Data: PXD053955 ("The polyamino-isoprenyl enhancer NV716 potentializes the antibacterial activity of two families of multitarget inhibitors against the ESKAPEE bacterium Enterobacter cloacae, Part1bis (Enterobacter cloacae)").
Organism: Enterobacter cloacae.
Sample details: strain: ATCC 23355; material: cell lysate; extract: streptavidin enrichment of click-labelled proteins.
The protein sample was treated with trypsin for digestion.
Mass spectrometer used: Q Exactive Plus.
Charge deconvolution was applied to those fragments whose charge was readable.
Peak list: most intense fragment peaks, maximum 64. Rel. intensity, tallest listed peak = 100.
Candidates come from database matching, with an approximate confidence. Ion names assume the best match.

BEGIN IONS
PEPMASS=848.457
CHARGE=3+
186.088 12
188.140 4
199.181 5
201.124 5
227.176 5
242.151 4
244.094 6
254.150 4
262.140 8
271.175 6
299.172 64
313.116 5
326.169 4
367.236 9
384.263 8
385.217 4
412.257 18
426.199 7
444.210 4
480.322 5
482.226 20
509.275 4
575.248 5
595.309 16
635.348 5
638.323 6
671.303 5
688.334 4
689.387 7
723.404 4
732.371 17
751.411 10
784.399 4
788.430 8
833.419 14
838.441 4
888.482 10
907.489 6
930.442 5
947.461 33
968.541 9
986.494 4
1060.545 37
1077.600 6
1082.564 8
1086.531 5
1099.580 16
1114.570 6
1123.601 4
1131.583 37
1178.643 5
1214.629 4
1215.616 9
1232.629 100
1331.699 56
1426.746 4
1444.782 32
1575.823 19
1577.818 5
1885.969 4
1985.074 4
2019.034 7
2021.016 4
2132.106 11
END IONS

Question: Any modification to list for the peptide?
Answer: None.

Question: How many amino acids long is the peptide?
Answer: Its length is 23 residues.

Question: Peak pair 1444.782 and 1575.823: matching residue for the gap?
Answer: The gap amounts to 131.041; the matching residue is methionine (M) at residue mass 131.040.

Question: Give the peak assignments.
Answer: 262.14 -> y2+ | 482.23 -> y4+ | 595.31 -> y5+ | 732.37 -> y6+ | 833.42 -> y7+ | 947.46 -> y8+ | 1060.55 -> y9+ | 1131.58 -> y10+ | 1232.63 -> y11+ | 1331.70 -> y12+ | 1444.78 -> y13+ | 1575.82 -> y14+ | 888.48 -> y16++ | 2019.03 -> y18+ | 2132.11 -> y19+ | 299.17 -> b3+ | 412.26 -> b4+ | 968.54 -> b9+ | 1099.58 -> b10+ | 930.44 -> y8-NH3+ | 1214.63 -> y11-H2O+ | 838.44 -> b8-NH3+ | 1082.56 -> b10-NH3+ | 271.18 -> a3+ | 384.26 -> a4+ | 186.09 -> int. GQ | 199.18 -> int. LL-CO | 201.12 -> int. SL | 227.18 -> int. LL | 242.15 -> int. QL | 244.09 -> int. NE | 444.21 -> int. LNES

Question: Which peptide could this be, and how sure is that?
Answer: IGQLLNESLMLVTALNTHIGYDK, probability 0.99

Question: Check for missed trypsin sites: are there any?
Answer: Missed cleavages: none.